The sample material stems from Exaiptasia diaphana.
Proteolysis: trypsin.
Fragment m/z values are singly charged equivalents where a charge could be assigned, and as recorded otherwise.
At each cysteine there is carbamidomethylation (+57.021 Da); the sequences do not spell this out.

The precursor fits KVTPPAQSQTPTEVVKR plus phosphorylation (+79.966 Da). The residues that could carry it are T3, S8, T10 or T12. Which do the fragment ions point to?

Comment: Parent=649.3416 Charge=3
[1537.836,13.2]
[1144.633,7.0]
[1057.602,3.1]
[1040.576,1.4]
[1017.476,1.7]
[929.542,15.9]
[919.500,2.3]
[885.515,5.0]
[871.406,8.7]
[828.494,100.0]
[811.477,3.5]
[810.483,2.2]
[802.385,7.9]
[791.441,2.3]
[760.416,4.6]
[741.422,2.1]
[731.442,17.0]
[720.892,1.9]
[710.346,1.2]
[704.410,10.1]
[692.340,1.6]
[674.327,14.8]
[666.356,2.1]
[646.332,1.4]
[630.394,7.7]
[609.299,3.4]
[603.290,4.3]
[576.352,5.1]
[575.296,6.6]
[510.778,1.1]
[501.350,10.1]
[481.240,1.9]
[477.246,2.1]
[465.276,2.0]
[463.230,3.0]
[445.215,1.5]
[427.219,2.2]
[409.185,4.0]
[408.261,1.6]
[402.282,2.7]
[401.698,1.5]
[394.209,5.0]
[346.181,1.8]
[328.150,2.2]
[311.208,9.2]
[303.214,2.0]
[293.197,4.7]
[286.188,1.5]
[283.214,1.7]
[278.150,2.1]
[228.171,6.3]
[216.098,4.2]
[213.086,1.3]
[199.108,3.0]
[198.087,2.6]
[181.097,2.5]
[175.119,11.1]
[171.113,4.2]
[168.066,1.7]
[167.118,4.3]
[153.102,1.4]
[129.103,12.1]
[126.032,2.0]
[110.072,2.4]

The ions b7 at 802.385, y10 at 1144.633 and y14 at 1537.836 fit T3 and not S8. Supporting ion data: b7 at 802.385, y8 at 929.542 and y14 at 1537.836. Fit: T3, not T10. y6 at 731.442, y7 at 828.494 and y8 at 929.542 can be matched with the modification on T3, but not with it on T12. The location is T3: KVT(+79.97)PPAQSQTPTEVVKR.

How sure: confident, 99%
Matched peaks: y7 = 828.494, y6 = 731.442, y8 = 929.542, b6 = 674.327, y14 = 1537.836, y1 = 175.119, y4 = 501.350, b7-98 = 704.410, b3-98 = 311.208, b8-18 = 871.406, b7 = 802.385, y5 = 630.394, y10 = 1144.633, a5 = 575.296, b2 = 228.171, b6-98 = 576.352, int PPAQ = 394.209, y14-18^2+ = 760.416, b5 = 603.290, int QS = 216.098, int TP-28 = 171.113, b3 = 409.185, int PPAQSQ = 609.299, y9 = 1057.602, int TP = 199.108, y3 = 402.282, int QS-18 = 198.087, int TP-18 = 181.097, b9-98 = 919.500, b8-98 = 791.441, y7-18 = 810.483, int PTEV = 427.219, int PTE = 328.150, y8^2+ = 465.276, y2 = 303.214, y13^2+ = 720.892, int PPAQS = 481.240, b9 = 1017.476, b4-98 = 408.261, y2-17 = 286.188, b7^2+ = 401.698, b8^2+ = 445.215, a6 = 646.332, y9-17 = 1040.576, b10-98^2+ = 510.778